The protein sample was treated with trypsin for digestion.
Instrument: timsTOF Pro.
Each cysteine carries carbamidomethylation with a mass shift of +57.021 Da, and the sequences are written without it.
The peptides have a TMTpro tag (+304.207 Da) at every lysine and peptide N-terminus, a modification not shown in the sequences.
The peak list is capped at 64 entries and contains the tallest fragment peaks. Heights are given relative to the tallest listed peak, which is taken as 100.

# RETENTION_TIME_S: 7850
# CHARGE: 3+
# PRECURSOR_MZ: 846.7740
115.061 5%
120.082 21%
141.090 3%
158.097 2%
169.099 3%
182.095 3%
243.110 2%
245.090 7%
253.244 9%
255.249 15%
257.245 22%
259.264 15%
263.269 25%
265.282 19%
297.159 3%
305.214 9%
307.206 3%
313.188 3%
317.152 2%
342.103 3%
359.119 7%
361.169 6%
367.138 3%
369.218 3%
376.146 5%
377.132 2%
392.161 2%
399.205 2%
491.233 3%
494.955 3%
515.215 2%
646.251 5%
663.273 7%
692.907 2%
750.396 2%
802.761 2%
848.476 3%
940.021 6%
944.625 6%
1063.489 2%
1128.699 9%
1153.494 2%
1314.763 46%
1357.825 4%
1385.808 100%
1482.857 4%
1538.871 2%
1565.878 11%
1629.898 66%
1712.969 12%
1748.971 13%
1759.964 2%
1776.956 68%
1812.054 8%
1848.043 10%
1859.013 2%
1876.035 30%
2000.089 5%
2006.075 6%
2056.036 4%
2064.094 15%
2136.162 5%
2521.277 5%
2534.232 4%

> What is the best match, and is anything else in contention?
RVIISAPSADAPM[Oxidation]FVMGVNQD [strong]; else RVIISAPSADAP[Oxidation]MFVMGVNQD [very weak]

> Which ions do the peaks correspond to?
120.082 imm. F, 243.110 internal-NQ, 305.214 tag ion, 359.119 y3-NH3, 376.146 y3, 392.161 internal-PM[Oxidation]F, 491.233 internal-PM[Oxidation]FV, 515.215 y5-NH3, 646.251 y6-NH3, 663.273 y6, 944.625 b6, 1128.699 b8, 1153.494 y10, 1314.763 b10, 1385.808 b11, 1482.857 b12, 1629.898 b13, 1712.969 b14-CH4SO, 1748.971 a14, 1759.964 b14-NH3, 1776.956 b14, 1848.043 a15, 1859.013 b15-NH3, 1876.035 b15, 2000.089 b17-CH4SO, 2064.094 b17

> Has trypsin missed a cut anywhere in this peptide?
1 found, after R1.